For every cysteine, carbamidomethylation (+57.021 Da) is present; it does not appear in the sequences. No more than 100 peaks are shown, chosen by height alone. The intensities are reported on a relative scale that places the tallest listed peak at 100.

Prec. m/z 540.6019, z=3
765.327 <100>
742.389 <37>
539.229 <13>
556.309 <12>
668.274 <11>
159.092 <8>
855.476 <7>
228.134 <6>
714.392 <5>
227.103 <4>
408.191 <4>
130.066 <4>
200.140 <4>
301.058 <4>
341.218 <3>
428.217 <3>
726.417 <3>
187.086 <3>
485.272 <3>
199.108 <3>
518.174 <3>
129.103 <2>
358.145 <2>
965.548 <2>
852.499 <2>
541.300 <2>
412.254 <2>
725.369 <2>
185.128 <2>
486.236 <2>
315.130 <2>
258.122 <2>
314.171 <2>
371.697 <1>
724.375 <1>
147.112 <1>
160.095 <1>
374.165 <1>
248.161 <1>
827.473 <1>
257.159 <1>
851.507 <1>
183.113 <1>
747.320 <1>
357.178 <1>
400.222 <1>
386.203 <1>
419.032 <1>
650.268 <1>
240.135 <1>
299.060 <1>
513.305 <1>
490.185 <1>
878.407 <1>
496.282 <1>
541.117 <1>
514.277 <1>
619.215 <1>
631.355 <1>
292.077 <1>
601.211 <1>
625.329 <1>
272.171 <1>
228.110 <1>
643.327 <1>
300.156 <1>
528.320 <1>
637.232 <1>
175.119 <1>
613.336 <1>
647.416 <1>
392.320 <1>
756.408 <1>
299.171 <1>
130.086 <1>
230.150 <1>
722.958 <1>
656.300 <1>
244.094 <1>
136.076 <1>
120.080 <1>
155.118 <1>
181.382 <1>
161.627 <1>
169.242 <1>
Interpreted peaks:
147.112 y(1)
248.161 y(2)
408.191 y(3)
668.274 y(5)
765.327 y(6)
878.407 y(7)
257.159 b(2)
386.203 b(3)
485.272 b(4)
556.309 b(5)
742.389 b(6)
371.697 b(6)(2+)
855.476 b(7)
129.103 y(1)-H2O
130.086 y(1)-NH3
230.150 y(2)-H2O
650.268 y(5)-H2O
747.320 y(6)-H2O
374.165 y(6)-H2O(2+)
240.135 b(2)-NH3
120.080 b(2)-H2O(2+)
724.375 b(6)-H2O
714.392 a(6)
827.473 a(7)
199.108 int. PE-CO
227.103 int. PE
258.122 int. AW
292.077 int. MC
300.156 int. EVA
357.178 int. QEV
358.145 int. PEM
428.217 int. QEVA
486.236 int. EVAW
518.174 int. PEMC
159.092 immonium W
160.095 immonium W M+1
Peptide candidates:
- KQEVAWIPEMCTK [0.99]
Modified residues: only the fixed ones
Precursor mass error: -0.5 ppm
Matched intensity: 76%
Bonds covered: 10 of 12
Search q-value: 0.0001
Precursor neutral mass: 1618.784 Da
Residues whose order the peaks leave open: K1-Q2, E9-M10

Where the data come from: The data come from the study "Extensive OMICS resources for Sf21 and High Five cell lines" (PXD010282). Species in the dataset: Spodoptera frugiperda and Trichoplusia ni. Proteins were digested with trypsin. Fragment peaks have been charge-reduced to 1+ wherever their charge could be determined.